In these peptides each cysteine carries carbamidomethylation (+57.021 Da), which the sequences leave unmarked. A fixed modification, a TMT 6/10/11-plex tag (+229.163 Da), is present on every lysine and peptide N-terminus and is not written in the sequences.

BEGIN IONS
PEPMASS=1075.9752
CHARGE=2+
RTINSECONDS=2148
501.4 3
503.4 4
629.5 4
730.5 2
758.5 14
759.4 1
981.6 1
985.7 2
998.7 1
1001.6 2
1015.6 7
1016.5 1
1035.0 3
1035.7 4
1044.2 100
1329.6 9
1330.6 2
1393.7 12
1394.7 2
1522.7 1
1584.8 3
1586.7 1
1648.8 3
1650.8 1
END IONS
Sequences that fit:
#1 AAEQEPGCPGM[Oxidation]CDVQTR: 90%
Modified residues: oxidation on M11
Formula: C82[13C]4H140N25[15N]O32S3
Theoretical neutral mass: 2149.9394 Da
Mass error: -1.6 ppm
Taxon: Mus musculus
Stretches of unproven order: A1-E3, P6-D13, V14-R17
Identified fragments: b3 501.4; y4 503.4; b4 629.5; a5 730.5; b5 758.5; b5 13C 759.4; y12 1393.7; y12 13C 1394.7; y13 1522.7; b13 1648.8; y14 1650.8

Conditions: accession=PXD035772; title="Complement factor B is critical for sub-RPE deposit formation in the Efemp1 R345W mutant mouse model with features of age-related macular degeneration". The specimen is from Mus musculus. The enzyme used for digestion was trypsin. Setup: Orbitrap Fusion Lumos, CID. Fragments were measured at unit resolution, so match them within 0.5 m/z.